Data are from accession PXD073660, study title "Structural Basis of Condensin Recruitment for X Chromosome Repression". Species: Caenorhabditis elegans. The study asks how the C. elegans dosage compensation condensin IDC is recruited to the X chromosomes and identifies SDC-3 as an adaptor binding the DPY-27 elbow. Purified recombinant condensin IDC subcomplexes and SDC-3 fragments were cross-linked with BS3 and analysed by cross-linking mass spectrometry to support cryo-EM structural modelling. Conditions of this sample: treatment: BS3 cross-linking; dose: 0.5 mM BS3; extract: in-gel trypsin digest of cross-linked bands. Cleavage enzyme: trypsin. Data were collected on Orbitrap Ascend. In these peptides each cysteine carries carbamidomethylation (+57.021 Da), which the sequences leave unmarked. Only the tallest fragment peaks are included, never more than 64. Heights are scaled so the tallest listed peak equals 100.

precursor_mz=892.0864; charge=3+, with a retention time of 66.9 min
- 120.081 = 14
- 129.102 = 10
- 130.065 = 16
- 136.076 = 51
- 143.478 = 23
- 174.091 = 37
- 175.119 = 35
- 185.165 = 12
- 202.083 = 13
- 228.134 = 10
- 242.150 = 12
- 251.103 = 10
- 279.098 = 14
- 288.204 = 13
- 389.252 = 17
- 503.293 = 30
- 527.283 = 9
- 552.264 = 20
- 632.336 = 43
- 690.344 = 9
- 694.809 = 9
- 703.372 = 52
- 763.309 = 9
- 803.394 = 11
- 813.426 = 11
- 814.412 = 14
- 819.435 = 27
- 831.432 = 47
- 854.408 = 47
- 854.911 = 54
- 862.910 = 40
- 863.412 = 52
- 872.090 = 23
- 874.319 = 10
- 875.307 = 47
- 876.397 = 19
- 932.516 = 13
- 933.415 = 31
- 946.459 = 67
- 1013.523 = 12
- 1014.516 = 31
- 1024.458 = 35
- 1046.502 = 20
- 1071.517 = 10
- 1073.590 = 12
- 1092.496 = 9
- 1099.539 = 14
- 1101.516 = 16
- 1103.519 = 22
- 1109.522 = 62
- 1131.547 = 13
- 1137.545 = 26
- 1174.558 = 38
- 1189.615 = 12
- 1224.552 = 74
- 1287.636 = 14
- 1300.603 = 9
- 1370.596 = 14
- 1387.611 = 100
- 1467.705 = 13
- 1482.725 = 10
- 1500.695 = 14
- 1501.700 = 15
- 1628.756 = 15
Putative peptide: VLCTECIGIGAIYDYDQAENTLR (very high)
Mods: only the fixed ones | Monoisotopic mass: 2673.2415 Da | Explained intensity: 62% | Cleavages seen: 17 of 22 | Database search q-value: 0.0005 | From protein: Condensin complex subunit capg-1 (capg-1, G5EFJ4) | Residues: 735-757 | Species: Caenorhabditis elegans | Measured neutral mass: 2673.237 Da
Peaks accounted for:
- 120.081 = 14 [unknown]
- 129.102 = 10 [unknown]
- 130.065 = 16 [unknown]
- 136.076 = 51 [imm(Y)]
- 143.478 = 23 [unknown]
- 174.091 = 37 [unknown]
- 175.119 = 35 [y1]
- 185.165 = 12 [a2]
- 202.083 = 13 [unknown]
- 228.134 = 10 [internal GIG]
- 242.150 = 12 [internal IGA]
- 251.103 = 10 [internal YD-CO]
- 279.098 = 14 [internal YD]
- 288.204 = 13 [y2]
- 389.252 = 17 [y3]
- 503.293 = 30 [y4]
- 527.283 = 9 [unknown]
- 552.264 = 20 [unknown]
- 632.336 = 43 [y5]
- 690.344 = 9 [unknown]
- 694.809 = 9 [unknown]
- 703.372 = 52 [y6]
- 763.309 = 9 [b6]
- 803.394 = 11 [unknown]
- 813.426 = 11 [y7-H2O]
- 814.412 = 14 [y7-NH3]
- 819.435 = 27 [unknown]
- 831.432 = 47 [y7]
- 854.408 = 47 [unknown]
- 854.911 = 54 [unknown]
- 862.910 = 40 [y15-NH3(2+)]
- 863.412 = 52 [y15-NH3(2+) M+1]
- 872.090 = 23 [unknown]
- 874.319 = 10 [unknown]
- 875.307 = 47 [unknown]
- 876.397 = 19 [b7]
- 932.516 = 13 [unknown]
- 933.415 = 31 [b8]
- 946.459 = 67 [y8]
- 1013.523 = 12 [unknown]
- 1014.516 = 31 [unknown]
- 1024.458 = 35 [unknown]
- 1046.502 = 20 [b9]
- 1071.517 = 10 [unknown]
- 1073.590 = 12 [unknown]
- 1092.496 = 9 [y9-NH3]
- 1099.539 = 14 [unknown]
- 1101.516 = 16 [unknown]
- 1103.519 = 22 [b10]
- 1109.522 = 62 [y9]
- 1131.547 = 13 [unknown]
- 1137.545 = 26 [unknown]
- 1174.558 = 38 [b11]
- 1189.615 = 12 [unknown]
- 1224.552 = 74 [y10]
- 1287.636 = 14 [b12]
- 1300.603 = 9 [unknown]
- 1370.596 = 14 [y11-NH3]
- 1387.611 = 100 [y11]
- 1467.705 = 13 [unknown]
- 1482.725 = 10 [unknown]
- 1500.695 = 14 [y12]
- 1501.700 = 15 [y12 M+1]
- 1628.756 = 15 [y14]